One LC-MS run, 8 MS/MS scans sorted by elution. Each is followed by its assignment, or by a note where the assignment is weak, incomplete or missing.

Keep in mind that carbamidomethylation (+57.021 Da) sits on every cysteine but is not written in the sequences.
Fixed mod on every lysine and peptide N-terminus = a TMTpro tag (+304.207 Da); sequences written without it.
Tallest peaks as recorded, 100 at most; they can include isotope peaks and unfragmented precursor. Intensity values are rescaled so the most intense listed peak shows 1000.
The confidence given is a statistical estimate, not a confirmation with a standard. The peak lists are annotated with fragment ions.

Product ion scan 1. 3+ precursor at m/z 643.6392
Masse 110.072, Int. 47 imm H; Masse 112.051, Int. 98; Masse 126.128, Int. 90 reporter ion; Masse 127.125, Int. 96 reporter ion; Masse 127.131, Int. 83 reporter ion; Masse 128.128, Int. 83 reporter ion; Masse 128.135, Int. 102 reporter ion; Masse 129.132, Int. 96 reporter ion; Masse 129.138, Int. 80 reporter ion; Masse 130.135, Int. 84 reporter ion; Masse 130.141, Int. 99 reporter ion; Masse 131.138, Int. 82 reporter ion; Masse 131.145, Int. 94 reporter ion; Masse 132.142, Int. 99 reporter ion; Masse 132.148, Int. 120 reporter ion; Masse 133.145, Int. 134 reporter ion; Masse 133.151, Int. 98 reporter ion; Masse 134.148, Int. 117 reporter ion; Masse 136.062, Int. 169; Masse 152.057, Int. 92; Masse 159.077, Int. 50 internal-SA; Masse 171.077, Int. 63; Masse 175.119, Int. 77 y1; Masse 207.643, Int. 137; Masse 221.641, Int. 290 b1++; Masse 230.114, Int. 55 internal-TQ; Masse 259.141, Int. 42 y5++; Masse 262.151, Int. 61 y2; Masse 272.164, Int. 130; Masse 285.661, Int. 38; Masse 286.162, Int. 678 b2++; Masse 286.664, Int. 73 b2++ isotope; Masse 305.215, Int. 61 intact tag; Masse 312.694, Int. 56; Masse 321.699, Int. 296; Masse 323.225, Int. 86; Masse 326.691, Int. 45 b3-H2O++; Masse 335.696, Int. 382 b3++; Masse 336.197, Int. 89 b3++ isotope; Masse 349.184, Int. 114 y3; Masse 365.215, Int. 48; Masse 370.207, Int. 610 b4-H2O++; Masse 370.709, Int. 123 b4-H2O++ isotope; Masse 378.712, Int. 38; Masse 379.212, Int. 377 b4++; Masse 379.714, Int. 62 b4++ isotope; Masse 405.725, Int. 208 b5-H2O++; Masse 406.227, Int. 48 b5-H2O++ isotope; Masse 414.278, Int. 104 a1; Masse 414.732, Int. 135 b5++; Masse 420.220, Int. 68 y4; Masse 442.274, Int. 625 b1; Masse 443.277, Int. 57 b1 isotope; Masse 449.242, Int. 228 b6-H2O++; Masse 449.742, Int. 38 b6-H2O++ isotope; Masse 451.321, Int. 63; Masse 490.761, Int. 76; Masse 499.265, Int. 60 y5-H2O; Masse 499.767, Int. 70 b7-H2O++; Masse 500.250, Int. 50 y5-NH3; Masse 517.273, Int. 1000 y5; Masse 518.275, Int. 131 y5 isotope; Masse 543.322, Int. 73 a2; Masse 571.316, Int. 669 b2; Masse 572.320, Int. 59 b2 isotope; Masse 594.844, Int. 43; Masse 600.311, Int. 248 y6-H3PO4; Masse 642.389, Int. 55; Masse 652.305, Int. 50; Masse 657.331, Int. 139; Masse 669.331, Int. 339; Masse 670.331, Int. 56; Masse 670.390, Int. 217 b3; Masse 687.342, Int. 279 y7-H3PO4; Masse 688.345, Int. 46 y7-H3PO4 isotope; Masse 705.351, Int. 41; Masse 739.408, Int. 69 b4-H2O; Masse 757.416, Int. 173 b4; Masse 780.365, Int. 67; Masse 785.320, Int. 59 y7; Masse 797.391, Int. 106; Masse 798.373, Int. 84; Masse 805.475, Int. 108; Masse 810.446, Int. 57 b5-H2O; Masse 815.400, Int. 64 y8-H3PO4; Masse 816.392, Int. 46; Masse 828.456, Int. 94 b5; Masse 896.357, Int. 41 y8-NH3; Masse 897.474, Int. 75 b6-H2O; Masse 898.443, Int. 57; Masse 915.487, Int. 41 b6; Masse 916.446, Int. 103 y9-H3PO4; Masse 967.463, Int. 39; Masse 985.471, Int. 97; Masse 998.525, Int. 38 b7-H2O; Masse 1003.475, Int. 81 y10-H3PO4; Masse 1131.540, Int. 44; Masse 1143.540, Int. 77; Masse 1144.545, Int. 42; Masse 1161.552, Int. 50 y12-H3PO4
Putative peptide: HEVSASTQST[Phospho]PASSR
Reliability: firm
PTMs: phosphorylation on T10; Explained intensity: 78%; Cleavages seen: 12 of 14; Neutral mass: 1927.896 Da

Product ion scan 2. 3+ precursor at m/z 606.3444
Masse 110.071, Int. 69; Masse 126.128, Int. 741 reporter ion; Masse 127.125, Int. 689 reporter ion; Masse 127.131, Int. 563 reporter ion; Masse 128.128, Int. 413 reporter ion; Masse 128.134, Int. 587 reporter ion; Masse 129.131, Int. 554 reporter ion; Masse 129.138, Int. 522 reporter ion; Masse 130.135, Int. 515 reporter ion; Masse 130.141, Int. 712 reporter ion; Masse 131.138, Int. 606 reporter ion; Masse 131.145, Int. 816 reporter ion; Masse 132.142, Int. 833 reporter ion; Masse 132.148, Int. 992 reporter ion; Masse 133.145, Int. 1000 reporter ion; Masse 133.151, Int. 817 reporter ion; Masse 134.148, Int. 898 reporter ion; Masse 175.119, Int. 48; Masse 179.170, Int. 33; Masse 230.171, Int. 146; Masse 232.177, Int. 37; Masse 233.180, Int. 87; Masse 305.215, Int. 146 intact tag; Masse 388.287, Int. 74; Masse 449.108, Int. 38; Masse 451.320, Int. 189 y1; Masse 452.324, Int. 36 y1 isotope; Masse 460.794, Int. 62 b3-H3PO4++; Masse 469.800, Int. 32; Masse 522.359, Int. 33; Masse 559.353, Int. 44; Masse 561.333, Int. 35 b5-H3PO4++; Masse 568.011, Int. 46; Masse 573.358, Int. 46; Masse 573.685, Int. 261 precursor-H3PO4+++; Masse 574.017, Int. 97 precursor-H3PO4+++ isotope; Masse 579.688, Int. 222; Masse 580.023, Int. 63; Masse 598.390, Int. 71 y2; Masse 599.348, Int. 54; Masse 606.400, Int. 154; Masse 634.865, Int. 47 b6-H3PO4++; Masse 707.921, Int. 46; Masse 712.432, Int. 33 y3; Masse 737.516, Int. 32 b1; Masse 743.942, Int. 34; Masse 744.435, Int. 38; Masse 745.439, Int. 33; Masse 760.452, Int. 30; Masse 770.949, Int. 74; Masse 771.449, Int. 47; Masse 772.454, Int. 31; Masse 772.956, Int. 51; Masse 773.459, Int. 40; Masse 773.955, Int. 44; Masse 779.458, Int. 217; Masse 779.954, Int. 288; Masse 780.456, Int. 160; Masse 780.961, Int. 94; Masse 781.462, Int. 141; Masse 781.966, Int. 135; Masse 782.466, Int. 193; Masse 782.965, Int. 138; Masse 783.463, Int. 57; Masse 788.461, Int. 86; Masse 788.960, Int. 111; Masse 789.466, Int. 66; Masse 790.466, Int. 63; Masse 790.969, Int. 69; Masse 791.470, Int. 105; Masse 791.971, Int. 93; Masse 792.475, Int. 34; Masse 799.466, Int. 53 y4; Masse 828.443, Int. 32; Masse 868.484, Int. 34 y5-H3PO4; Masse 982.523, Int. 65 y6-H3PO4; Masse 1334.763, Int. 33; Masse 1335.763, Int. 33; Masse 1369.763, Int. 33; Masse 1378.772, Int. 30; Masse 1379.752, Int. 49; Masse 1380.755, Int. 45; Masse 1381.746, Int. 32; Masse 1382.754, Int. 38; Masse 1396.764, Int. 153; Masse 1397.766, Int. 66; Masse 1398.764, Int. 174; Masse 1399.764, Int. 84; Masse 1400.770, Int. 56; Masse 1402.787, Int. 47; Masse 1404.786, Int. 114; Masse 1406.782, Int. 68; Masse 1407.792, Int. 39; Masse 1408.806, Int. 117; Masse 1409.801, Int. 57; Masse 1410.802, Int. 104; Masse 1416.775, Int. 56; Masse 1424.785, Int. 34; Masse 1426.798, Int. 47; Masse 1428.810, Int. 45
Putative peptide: KNS[Phospho]SNFK
Reliability: good
PTMs: phosphorylation on S3; Explained intensity: 70%; Cleavages seen: 5 of 6; Neutral mass: 1816.011 Da

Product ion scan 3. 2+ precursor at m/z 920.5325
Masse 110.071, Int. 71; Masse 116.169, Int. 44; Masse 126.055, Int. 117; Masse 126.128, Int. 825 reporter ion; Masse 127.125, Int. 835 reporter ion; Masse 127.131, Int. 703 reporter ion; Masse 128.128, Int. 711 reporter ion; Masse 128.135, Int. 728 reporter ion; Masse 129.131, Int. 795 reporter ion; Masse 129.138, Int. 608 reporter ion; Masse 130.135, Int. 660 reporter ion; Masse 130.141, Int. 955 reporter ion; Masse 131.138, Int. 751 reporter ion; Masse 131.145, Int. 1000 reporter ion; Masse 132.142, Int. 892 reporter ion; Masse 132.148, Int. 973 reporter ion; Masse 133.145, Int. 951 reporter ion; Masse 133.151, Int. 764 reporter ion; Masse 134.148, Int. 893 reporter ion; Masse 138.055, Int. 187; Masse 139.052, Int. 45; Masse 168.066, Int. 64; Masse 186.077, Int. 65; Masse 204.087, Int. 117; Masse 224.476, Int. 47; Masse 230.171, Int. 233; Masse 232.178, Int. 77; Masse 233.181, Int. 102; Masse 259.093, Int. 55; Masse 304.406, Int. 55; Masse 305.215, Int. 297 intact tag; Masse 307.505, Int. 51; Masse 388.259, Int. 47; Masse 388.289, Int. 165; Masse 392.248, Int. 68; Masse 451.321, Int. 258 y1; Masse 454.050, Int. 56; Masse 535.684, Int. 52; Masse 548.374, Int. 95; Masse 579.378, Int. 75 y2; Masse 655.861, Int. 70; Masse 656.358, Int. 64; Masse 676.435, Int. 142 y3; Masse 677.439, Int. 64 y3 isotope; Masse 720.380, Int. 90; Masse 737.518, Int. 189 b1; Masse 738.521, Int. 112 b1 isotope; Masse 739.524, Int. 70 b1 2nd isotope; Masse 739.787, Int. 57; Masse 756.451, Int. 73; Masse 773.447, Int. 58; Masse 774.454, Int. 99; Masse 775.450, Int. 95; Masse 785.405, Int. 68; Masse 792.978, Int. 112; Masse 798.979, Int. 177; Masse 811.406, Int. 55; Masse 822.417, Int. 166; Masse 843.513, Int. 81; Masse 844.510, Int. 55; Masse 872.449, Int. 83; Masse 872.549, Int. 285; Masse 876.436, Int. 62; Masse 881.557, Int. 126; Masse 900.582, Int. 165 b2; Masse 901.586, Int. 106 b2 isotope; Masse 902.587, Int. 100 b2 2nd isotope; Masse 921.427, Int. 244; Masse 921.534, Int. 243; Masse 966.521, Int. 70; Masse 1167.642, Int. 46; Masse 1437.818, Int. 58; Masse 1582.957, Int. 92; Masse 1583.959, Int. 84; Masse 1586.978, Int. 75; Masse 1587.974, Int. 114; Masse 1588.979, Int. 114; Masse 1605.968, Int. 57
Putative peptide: KYPS[Phospho]PQK
Reliability: good
PTMs: phosphorylation on S4; Explained intensity: 75%; Cleavages seen: 5 of 6; Neutral mass: 1839.050 Da

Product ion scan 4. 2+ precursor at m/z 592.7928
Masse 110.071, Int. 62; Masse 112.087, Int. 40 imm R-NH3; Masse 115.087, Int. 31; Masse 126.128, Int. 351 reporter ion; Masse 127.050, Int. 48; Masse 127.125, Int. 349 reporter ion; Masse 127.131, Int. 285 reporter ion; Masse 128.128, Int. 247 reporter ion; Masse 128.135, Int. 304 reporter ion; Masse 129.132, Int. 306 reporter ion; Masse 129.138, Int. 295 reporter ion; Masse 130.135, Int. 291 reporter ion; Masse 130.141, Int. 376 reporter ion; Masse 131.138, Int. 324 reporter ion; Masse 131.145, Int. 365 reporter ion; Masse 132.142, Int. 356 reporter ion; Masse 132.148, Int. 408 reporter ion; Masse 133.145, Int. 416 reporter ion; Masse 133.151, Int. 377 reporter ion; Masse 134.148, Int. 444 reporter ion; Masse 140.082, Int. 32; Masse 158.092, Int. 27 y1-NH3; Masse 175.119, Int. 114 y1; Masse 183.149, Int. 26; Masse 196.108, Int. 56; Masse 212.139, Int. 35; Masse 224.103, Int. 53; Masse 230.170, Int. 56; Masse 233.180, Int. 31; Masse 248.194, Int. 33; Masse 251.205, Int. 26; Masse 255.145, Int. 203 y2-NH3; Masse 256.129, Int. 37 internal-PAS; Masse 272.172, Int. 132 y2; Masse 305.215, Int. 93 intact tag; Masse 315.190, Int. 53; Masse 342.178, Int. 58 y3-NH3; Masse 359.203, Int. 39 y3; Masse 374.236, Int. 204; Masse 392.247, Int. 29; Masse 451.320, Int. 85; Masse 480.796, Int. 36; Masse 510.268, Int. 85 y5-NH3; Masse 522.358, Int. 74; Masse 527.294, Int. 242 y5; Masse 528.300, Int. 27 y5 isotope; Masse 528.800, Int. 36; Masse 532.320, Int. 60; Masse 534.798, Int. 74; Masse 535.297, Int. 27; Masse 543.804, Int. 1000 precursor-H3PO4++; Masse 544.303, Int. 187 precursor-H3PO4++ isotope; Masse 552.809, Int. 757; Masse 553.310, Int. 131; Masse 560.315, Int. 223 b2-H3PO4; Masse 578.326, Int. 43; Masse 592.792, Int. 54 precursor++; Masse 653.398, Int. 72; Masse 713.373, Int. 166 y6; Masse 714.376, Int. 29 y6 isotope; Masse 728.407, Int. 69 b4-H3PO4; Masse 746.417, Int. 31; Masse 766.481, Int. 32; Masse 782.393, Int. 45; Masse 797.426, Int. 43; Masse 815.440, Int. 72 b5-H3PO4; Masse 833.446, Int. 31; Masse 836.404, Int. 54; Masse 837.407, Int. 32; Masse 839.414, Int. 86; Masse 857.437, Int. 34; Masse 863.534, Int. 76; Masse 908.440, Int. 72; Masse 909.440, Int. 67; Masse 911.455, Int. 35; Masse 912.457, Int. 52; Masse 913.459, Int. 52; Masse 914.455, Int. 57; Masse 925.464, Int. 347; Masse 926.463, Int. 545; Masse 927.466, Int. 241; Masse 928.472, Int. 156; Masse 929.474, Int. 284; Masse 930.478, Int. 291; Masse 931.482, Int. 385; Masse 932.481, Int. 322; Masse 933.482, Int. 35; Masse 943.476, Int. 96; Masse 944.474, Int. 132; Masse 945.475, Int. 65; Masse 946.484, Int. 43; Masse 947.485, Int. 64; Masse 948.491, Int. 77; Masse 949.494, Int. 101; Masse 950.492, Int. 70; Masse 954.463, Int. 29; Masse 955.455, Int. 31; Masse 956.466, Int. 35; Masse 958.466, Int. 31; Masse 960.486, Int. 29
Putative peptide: S[Phospho]WPASPR
Reliability: firm
PTMs: phosphorylation on S1; Explained intensity: 57%; Cleavages seen: 5 of 6; Neutral mass: 1183.571 Da

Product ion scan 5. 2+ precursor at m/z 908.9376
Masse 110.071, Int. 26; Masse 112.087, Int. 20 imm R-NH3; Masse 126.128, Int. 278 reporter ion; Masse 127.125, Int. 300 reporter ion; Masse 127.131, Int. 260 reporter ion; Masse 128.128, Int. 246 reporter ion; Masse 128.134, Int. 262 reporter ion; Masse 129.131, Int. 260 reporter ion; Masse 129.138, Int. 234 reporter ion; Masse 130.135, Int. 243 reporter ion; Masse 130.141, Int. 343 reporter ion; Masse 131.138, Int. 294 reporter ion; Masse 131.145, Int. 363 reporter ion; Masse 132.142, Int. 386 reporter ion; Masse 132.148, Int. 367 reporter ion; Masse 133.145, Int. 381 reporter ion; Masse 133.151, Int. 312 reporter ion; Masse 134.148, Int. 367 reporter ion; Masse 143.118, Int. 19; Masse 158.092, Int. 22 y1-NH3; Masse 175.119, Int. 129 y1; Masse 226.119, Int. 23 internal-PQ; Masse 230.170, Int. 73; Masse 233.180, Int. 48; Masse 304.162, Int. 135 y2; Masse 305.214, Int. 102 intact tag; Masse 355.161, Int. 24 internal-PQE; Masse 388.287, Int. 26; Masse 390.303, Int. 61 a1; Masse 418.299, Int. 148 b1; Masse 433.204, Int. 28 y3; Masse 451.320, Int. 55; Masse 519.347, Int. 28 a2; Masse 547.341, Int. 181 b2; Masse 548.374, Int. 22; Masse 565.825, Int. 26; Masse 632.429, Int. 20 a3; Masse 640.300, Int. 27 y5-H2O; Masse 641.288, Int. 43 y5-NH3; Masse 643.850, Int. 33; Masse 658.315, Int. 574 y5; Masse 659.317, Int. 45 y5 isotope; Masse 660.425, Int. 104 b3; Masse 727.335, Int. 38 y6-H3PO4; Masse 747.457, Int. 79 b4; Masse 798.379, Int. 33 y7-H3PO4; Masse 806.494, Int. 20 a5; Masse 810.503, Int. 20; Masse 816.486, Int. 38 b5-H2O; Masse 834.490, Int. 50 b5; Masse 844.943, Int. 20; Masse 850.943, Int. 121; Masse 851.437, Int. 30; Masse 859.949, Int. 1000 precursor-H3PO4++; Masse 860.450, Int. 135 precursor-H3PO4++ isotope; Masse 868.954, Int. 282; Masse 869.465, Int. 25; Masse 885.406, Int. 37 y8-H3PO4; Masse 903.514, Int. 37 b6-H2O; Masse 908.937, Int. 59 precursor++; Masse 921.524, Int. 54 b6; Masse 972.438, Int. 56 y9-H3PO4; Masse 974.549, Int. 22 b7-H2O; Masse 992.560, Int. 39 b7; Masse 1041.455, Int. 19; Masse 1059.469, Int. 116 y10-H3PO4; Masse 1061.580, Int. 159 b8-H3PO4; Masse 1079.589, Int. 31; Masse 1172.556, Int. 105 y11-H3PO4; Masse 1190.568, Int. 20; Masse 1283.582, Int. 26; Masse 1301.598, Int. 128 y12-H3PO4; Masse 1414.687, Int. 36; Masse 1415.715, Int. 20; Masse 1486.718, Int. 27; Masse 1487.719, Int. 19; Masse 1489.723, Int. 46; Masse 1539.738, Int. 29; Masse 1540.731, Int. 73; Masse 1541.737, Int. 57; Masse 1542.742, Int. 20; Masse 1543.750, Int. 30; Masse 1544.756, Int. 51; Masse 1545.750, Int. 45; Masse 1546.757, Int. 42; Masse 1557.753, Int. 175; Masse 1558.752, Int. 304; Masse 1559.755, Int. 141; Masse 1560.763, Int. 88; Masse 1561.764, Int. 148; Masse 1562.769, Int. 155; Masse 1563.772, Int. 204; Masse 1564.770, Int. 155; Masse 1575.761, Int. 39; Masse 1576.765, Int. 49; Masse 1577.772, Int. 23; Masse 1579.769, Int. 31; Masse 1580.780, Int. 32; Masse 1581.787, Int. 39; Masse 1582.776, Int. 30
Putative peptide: LELSSSAS[Phospho]PQEER
Reliability: firm
PTMs: phosphorylation on S8; Explained intensity: 74%; Cleavages seen: 11 of 12; Neutral mass: 1815.861 Da

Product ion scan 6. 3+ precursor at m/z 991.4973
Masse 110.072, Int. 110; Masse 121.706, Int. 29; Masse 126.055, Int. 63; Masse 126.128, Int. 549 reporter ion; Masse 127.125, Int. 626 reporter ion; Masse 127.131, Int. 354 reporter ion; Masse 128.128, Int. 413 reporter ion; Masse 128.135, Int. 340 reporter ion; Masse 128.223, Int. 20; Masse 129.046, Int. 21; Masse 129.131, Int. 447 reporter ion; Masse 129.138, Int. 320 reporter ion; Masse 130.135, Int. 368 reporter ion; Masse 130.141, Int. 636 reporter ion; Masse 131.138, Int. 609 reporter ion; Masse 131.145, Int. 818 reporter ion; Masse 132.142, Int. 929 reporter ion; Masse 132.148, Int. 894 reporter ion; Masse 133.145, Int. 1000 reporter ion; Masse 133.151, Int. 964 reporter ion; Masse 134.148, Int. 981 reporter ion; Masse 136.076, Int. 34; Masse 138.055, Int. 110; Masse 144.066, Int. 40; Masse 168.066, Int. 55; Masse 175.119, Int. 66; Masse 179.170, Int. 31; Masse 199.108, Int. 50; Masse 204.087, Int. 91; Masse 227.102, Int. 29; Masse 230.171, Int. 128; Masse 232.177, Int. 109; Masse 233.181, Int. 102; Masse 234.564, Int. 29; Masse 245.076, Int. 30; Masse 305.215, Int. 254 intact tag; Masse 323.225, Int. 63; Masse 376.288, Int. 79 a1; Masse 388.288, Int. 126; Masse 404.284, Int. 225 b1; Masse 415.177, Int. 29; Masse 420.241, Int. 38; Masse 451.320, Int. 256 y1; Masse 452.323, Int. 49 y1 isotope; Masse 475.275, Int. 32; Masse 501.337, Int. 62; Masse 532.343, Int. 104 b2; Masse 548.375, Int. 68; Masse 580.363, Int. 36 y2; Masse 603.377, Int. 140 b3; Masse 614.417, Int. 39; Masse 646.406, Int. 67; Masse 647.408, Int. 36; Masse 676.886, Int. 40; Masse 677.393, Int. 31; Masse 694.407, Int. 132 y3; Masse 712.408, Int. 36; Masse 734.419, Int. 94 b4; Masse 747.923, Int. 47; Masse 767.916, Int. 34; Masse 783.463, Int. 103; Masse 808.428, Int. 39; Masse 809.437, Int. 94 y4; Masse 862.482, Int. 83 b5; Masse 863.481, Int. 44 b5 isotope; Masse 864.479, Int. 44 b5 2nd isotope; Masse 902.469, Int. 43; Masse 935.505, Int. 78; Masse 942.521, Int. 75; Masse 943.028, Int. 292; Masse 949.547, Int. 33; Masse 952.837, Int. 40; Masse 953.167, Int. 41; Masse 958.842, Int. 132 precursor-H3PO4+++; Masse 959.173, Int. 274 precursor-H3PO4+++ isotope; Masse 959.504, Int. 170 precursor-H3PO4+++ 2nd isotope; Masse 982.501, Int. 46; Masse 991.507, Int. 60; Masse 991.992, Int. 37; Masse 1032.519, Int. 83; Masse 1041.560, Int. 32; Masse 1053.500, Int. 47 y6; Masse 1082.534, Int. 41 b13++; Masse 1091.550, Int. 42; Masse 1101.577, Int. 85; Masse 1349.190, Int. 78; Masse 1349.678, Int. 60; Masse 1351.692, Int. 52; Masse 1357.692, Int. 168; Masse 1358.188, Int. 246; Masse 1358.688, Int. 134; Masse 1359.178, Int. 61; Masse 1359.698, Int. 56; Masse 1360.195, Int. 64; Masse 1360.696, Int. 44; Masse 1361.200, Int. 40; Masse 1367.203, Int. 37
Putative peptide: VQAMQIS[Phospho]SEKEEDDNEK
Reliability: fair
Next best: VQAMQISS[Phospho]EKEEDDNEK (speculative)
Too few site-determining ions to place the modification firmly.
Neutral mass: 2971.470 Da

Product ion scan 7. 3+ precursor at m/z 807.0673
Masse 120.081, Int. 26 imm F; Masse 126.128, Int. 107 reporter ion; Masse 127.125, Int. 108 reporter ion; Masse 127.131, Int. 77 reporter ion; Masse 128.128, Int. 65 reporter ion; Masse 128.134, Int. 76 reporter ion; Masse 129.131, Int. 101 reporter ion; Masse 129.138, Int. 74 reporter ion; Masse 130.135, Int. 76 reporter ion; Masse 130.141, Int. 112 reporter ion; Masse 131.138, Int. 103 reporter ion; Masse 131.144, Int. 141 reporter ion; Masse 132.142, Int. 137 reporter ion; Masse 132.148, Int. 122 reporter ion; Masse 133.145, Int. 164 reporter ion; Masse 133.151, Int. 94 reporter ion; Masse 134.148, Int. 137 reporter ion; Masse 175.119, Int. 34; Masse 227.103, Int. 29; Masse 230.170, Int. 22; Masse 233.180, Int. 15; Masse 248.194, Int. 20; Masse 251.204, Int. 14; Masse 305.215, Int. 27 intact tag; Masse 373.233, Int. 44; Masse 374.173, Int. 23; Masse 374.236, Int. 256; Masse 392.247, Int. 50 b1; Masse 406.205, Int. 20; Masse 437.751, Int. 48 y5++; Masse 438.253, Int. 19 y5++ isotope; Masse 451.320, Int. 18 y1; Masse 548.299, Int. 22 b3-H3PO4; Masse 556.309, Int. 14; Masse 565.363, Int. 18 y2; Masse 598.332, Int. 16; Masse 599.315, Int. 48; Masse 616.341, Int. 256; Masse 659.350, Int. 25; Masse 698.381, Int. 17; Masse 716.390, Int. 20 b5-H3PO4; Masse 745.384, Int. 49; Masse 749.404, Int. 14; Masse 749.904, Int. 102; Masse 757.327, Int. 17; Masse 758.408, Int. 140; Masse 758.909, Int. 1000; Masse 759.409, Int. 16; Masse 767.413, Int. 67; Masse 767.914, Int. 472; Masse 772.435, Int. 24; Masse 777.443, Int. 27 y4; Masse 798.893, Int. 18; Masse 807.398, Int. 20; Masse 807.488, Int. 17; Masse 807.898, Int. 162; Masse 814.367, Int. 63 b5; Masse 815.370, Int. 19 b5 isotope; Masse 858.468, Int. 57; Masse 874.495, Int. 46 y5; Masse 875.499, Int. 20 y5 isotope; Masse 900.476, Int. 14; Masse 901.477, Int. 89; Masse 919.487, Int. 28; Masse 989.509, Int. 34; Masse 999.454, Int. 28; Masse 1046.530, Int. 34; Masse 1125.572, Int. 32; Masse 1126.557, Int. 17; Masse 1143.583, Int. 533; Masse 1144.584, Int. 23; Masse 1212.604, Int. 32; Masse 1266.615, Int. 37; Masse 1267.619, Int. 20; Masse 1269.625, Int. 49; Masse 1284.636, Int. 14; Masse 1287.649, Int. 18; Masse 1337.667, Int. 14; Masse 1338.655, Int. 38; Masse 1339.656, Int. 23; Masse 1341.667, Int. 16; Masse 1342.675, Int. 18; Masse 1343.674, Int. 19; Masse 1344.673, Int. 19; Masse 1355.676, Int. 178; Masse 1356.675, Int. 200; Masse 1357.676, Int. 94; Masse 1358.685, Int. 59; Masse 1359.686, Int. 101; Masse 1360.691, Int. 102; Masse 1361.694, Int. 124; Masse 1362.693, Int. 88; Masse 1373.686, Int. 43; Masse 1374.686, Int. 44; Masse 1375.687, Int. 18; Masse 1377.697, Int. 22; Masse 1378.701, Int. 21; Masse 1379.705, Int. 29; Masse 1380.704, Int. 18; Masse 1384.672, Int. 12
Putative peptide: SSS[Phospho]PAPEFLASSPPDNK
Reliability: fair
Next best: SS[Phospho]SPAPEFLASSPPDNK (speculative)
Too few site-determining ions to place the modification firmly.
Neutral mass: 2418.180 Da

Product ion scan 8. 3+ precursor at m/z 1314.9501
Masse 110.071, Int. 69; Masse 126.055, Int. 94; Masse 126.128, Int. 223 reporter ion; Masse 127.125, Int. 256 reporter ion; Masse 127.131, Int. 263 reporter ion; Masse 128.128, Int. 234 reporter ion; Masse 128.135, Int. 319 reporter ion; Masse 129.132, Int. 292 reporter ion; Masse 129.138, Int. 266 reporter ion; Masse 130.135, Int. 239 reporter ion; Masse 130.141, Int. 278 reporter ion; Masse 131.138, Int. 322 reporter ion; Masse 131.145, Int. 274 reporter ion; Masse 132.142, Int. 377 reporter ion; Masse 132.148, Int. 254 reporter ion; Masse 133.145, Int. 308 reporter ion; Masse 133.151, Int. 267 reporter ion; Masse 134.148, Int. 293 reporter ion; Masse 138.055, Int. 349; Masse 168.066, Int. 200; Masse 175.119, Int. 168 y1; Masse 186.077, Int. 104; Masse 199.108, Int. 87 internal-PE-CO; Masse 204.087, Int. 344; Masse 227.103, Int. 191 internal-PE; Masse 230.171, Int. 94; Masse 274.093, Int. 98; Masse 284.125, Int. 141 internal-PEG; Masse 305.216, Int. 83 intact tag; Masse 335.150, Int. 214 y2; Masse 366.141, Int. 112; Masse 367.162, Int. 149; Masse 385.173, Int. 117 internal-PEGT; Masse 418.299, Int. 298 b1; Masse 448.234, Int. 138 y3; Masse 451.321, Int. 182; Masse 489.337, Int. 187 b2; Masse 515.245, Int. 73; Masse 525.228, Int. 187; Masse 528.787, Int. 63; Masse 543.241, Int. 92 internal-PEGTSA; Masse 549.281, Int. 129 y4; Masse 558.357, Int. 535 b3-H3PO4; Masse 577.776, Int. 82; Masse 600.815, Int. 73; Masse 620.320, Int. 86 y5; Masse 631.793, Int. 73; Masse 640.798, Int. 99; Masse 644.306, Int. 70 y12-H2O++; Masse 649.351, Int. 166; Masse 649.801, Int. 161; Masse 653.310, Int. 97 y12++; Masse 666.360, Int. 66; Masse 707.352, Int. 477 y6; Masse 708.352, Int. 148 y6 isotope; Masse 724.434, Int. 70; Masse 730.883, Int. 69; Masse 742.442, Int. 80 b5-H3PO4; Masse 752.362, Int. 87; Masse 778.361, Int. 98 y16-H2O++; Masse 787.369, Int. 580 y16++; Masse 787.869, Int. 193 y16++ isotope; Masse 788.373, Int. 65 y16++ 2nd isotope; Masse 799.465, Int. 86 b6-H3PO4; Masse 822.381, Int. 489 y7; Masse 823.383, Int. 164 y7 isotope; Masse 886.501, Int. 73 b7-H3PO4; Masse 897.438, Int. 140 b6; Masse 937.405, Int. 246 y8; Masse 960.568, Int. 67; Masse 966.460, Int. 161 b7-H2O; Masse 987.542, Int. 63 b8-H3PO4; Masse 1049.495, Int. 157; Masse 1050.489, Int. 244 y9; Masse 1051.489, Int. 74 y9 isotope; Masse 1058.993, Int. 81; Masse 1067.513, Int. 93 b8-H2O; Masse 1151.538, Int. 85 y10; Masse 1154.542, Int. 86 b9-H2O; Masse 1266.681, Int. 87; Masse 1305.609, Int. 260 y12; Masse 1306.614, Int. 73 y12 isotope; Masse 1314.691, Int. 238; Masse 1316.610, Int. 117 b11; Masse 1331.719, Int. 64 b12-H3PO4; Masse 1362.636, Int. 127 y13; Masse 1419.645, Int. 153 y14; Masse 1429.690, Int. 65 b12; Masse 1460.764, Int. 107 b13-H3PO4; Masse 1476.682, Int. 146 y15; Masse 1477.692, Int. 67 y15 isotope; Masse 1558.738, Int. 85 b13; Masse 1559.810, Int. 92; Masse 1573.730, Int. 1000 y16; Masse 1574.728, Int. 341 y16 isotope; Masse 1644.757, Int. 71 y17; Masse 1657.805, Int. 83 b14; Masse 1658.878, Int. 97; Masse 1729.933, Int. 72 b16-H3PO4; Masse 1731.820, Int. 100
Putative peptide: LAS[Phospho]PSGSTSSGLEVVAPEGTSAPGGGPGTLDDSATICR
Reliability: good
PTMs: phosphorylation on S3; Explained intensity: 77%; Cleavages seen: 23 of 37; Neutral mass: 3941.828 Da

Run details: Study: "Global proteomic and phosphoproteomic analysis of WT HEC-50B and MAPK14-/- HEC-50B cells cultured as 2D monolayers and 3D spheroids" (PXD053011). Sample source (organism): Homo sapiens. Recorded for this sample: strain: HEC-50B; material: cells; time: 12 days culture; extract: phosphopeptides (Fe-NTA enrichment); mixed conditions: wild type and MAPK14 knockout, 2D monolayer and 3D spheroid; fraction: 3. Proteins were digested with trypsin. Setup: Orbitrap Exploris 480, HCD.